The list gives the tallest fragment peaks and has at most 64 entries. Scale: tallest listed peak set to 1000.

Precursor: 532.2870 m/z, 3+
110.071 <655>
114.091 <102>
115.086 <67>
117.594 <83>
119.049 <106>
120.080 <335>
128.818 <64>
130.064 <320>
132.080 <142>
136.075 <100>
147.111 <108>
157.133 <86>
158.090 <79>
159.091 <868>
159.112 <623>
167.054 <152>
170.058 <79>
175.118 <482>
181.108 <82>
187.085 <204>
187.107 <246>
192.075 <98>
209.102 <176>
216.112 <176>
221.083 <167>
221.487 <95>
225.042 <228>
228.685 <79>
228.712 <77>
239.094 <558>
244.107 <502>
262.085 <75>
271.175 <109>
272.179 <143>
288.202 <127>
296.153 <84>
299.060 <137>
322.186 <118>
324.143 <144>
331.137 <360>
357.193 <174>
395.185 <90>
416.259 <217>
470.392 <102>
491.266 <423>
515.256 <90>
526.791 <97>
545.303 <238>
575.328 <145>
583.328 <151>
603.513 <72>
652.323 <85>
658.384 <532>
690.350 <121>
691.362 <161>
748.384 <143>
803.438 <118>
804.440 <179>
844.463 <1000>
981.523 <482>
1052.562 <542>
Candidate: VSGWLAHWLEQLR
Conf.: firm, 99%
Monoisotopic mass: 1593.8416 Da
Precursor mass error: -1.5 ppm
Backbone bonds with an ion: 11 of 12
Protein: Citrate synthase (gltA, A0A0K2GD35)
Protein's organism: Nitrospira moscoviensis
Observed mass: 1593.839 Da
Stretches of unproven order: G3-W4
Labelled peaks: {"imm H": 110.071, "y1-17": 158.090, "imm W": 159.091, "a2": 159.112, "y1": 175.118, "internal AH-28": 181.108, "b2": 187.107, "internal AH": 209.102, "internal GW-28": 216.112, "internal GW": 244.107, "y2-17": 271.175, "y2": 288.202, "internal LAH": 322.186, "internal HW": 324.143, "internal SGW": 331.137, "internal GWL": 357.193, "y3": 416.259, "y7^2": 491.266, "y8^2": 526.791, "y4": 545.303, "y9^2": 583.328, "y5": 658.384, "y12^2": 748.384, "y6": 844.463, "y7": 981.523, "y8": 1052.562}

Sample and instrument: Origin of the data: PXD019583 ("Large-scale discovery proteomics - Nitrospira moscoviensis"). This one is from Nitrospira moscoviensis. The sample: run type: fraction series; strain: M-1; genome: NZ_CP011801.1; material: cells; medium: NOB mineral salts medium with nitrite; setting: membrane bioreactor, steady state; extract: soluble protein fraction, high pH reversed-phase fractionated; fraction: high pH fraction 8. The proteins had been digested by trypsin. Acquisition was done on Q Exactive.